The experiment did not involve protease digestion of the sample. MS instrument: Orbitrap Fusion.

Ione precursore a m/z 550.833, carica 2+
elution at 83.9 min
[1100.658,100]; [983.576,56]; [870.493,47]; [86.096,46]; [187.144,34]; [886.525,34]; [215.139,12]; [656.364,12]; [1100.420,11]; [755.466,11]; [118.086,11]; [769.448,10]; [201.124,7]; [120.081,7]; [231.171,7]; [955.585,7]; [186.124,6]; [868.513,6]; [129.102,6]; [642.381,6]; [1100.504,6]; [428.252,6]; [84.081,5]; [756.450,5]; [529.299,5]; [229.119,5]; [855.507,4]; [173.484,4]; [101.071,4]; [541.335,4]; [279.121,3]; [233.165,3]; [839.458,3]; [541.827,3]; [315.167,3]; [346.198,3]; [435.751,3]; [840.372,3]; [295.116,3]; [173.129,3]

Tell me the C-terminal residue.
V (valine).

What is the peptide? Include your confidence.
TIGKEIIDLV
Match confidence: 0.99

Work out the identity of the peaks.
y1 at 118.086 | y2 at 231.171 | y3 at 346.198 | y8 at 886.525 | b2 at 215.139 | b5 at 529.299 | b6 at 642.381 | b7 at 755.466 | b8 at 870.493 | b8²⁺ at 435.751 | b9 at 983.576 | y8-H2O at 868.513 | a2 at 187.144 | a9 at 955.585 | precursor-H2O²⁺ at 541.827 | precursor at 1100.658 | int GK at 186.124 | int ID-CO at 201.124 | int ID at 229.119 | int GKE at 315.167 | int IGKE at 428.252 | immonium K-NH3 at 84.081 | immonium L/I at 86.096

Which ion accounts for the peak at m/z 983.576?
Ion: b9. m/z: 983.576. Corresponds to the first 9 residues (TIGKEIIDL), charge 1+.

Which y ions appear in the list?
y1, y2, y3 and y8.

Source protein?
Tubulin alpha-1A chain (TUBA1A, Q71U36), residues 109 to 118; number of other genes with the same peptide: 2.